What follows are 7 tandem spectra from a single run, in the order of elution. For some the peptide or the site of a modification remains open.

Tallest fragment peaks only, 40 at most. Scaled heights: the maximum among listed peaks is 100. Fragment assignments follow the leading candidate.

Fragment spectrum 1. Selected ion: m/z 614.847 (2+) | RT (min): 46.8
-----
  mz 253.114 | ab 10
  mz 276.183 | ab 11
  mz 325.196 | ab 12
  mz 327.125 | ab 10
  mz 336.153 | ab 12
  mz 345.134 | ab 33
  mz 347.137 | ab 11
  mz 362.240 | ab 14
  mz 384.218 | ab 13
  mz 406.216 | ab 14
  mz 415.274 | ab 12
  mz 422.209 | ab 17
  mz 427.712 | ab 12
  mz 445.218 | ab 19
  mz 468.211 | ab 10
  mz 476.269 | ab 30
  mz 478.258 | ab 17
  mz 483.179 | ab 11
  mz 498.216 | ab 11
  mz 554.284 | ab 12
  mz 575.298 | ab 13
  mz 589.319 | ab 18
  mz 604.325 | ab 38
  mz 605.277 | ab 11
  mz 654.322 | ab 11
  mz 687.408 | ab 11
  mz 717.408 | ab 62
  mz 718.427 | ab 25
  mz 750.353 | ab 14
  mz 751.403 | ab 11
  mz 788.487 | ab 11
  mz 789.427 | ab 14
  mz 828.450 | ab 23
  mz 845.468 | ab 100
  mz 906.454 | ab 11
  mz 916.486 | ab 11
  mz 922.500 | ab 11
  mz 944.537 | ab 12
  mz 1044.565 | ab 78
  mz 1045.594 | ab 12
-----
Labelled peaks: y7 at 845.468, y9 at 1044.565, y6 at 717.408, y5 at 604.325, y4 at 476.269, y7-NH3 at 828.450, y8-H2O^2 at 478.258, b4 at 384.218
Best candidate: AIAQQLQDTLK, 0.99
Calculated monoisotopic mass: 1227.6823 Da
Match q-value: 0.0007
Order not shown by the fragments: A1-I2, A3-Q4, D8-K11

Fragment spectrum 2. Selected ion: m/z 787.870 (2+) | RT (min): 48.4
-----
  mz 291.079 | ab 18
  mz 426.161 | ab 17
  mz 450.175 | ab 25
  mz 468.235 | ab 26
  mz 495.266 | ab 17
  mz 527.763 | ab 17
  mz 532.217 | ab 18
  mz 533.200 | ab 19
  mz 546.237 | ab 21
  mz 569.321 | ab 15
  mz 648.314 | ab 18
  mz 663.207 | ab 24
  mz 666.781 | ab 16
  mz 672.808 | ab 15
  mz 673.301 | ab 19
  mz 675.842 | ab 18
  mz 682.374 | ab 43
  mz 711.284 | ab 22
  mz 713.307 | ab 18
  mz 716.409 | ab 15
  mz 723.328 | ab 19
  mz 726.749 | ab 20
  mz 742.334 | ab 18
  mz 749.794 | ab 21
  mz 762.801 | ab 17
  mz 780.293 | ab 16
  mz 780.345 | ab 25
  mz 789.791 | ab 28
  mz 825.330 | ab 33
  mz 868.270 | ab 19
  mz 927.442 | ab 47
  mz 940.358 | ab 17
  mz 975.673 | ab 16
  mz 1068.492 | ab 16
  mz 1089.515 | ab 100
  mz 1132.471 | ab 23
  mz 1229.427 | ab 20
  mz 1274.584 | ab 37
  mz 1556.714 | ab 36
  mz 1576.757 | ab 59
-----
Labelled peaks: y9 at 1089.515, y6 at 682.374, y11 at 1274.584, y12-NH3^2 at 672.808
Best candidate: VNSNAYEDITSAYK, 0.60

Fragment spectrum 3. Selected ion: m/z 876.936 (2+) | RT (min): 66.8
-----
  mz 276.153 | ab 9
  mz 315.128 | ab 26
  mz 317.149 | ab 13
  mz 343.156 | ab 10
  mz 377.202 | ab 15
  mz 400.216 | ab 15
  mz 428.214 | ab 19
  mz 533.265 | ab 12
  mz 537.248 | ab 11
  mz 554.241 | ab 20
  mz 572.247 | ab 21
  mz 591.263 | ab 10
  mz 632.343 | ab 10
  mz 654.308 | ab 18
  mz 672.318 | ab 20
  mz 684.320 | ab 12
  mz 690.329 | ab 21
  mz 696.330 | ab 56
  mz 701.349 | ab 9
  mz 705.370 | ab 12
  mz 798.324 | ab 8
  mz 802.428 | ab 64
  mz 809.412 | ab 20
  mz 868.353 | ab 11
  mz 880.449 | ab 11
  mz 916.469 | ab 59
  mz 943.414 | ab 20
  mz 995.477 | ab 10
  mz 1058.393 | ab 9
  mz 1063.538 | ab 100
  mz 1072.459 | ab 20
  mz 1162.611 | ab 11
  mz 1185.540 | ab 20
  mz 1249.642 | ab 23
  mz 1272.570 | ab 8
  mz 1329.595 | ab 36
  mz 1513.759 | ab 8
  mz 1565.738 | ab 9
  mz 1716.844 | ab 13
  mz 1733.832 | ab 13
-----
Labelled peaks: y9 at 1063.538, y7 at 802.428, y8 at 916.469, y11 at 1249.642, b7 at 690.329, b7-H2O at 672.318, y3 at 377.202, y6 at 705.370, y10 at 1162.611, b6 at 591.263, y2 at 276.153
Best candidate: SDLSTSVFNPSQLTEK, 0.99
Calculated monoisotopic mass: 1751.8578 Da
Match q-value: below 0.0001
Protein match: Cholesteryl ester transfer protein (cetp, A0A6P6RDF8)
Order not shown by the fragments: S1-T5, S11-L13, E15-K16

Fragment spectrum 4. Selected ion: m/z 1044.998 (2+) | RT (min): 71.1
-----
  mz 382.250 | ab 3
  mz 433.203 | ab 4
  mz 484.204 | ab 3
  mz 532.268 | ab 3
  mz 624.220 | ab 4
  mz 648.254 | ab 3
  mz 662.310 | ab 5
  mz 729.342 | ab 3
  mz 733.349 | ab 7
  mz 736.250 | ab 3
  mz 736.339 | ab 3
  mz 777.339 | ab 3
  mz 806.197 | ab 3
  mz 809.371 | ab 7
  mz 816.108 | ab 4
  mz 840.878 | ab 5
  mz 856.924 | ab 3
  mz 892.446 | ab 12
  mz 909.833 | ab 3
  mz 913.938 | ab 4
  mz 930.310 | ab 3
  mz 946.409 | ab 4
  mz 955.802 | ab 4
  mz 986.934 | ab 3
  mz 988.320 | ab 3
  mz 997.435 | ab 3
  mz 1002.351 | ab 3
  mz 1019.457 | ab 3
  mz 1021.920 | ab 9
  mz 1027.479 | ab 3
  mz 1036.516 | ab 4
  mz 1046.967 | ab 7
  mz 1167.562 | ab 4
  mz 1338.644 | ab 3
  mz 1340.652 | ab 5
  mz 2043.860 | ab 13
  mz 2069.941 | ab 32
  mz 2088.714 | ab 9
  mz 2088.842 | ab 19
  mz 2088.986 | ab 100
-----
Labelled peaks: precursor at 2088.986, y8 at 892.446, b7-H2O at 733.349, y11 at 1167.562, y4 at 433.203, y13 at 1338.644, y5 at 532.268
Best candidate: ATQSSLYGNGFAFNVVDGNK, 0.90
Calculated monoisotopic mass: 2087.9912 Da
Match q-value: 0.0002
Protein match: Fucolectin-3-like (LOC113115883, A0A6P6R356)
Order not shown by the fragments: A1-Y7, G8-N9, G10-A12, F13-V15, D17-K20

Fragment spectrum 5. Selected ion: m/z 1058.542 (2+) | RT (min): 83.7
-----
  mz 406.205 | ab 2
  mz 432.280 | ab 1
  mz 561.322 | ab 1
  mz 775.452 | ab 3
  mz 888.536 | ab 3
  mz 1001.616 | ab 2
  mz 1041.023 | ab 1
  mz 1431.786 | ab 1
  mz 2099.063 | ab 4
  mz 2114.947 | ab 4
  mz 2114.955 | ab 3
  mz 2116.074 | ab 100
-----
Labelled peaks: precursor at 2116.074, y7 at 775.452, y8 at 888.536, y9 at 1001.616, y4 at 432.280, y5 at 561.322
Best candidate: YGGGVYSTQDSILTLEALTK, 0.90
Calculated monoisotopic mass: 2115.0736 Da
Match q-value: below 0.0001
Protein match: Complement C5-like (LOC113080102, A0A6P6NJ04)
Order not shown by the fragments: Y1-S11, T14-L15, A17-K20

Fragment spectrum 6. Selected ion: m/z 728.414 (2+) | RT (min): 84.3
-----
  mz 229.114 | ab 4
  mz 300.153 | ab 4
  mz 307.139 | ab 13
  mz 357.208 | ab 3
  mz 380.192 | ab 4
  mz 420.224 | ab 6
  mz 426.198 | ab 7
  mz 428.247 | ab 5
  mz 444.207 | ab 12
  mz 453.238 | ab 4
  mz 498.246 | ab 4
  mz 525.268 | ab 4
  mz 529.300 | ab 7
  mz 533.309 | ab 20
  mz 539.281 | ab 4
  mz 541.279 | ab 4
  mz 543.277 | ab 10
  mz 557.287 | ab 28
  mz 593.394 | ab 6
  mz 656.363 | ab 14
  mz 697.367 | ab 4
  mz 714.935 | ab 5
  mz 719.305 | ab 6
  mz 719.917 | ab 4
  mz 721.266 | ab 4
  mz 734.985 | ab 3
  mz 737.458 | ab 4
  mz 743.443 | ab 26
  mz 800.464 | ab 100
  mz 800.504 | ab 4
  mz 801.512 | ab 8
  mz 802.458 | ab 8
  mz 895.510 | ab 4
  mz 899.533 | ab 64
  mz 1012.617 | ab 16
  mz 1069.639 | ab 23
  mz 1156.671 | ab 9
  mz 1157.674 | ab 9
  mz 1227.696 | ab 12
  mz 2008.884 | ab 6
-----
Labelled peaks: y7 at 800.464, y8 at 899.533, b6 at 557.287, y6 at 743.443, y10 at 1069.639, y4 at 533.309, y9 at 1012.617, b7 at 656.363, y2 at 307.139, b5 at 444.207, y12 at 1227.696, y11+i at 1157.674, y11 at 1156.671, b5-H2O at 426.198, y3 at 420.224, b6-H2O at 539.281, b2 at 229.114, b3 at 300.153
Best candidate: DIASGLVGPLLIC(cam)K, 0.45; else DIASGLVGPLIIC(cam)K, 0.45
Leucine and isoleucine cannot be told apart here.

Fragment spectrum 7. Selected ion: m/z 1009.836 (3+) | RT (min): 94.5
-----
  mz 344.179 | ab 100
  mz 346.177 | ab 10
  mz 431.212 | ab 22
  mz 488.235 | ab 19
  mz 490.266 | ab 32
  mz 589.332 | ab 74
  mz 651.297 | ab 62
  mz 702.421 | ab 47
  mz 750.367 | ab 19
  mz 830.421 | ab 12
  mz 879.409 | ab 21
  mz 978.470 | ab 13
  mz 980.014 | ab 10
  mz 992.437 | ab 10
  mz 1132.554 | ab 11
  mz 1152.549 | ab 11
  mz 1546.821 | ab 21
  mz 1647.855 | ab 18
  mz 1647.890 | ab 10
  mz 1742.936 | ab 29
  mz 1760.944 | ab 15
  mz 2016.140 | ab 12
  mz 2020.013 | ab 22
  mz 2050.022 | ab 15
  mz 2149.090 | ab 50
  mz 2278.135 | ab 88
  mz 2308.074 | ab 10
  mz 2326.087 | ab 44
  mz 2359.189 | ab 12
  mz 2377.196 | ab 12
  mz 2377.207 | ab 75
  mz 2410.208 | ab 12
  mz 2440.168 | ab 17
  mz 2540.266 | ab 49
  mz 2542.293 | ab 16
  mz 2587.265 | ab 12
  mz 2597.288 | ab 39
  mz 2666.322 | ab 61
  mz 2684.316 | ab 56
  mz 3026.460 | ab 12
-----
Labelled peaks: y3 at 344.179, b19 at 2278.135, b20 at 2377.207, b5 at 589.332, y6 at 651.297, b23-H2O at 2666.322, b23 at 2684.316, b18 at 2149.090, b21 at 2540.266, b6 at 702.421, y20 at 2326.087, b22 at 2597.288, b4 at 490.266, b15-H2O at 1742.936, y4 at 431.212, y8 at 879.409, b13 at 1546.821, y5 at 488.235, y7 at 750.367, b15 at 1760.944, b17 at 2050.022, y9 at 978.470, b20-H2O at 2359.189, y20-H2O at 2308.074
Best candidate: YINVVIPGREEYLTLC(cam)EVEVYGSPLD, 0.99
Calculated monoisotopic mass: 3026.4947 Da
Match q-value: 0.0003
Order not shown by the fragments: Y1-V4, P7-L13, T14-L15, C16-E17, P24-D26

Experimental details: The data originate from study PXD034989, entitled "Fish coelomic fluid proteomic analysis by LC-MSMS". The digestion used trypsin. The instrument in this experiment was timsTOF Pro.